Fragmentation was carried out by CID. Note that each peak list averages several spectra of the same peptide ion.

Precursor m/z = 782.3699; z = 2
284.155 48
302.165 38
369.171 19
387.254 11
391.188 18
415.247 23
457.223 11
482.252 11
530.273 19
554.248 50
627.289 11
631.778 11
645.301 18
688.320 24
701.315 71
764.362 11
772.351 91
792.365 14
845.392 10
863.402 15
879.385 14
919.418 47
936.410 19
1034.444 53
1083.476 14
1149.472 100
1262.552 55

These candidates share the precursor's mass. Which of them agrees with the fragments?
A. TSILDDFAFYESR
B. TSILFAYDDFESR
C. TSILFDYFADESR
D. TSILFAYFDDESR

Chosen: A (TSILDDFAFYESR).

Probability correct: 99%
Assignments: 1149.472 (y9), 772.351 (y6), 701.315 (y5), 1262.552 (y10), 1034.444 (y8), 554.248 (y4), 284.155 (b3-H2O), 919.418 (y7), 302.165 (b3), 688.320 (y11^2+), 415.247 (b4), 530.273 (b5), 391.188 (y3), 645.301 (b6), 863.402 (b8), 792.365 (b7), 627.289 (b6-H2O), 387.254 (a4), 457.223 (internal-ILDD), 764.362 (a7), 631.778 (y10^2+), 845.392 (b8-H2O)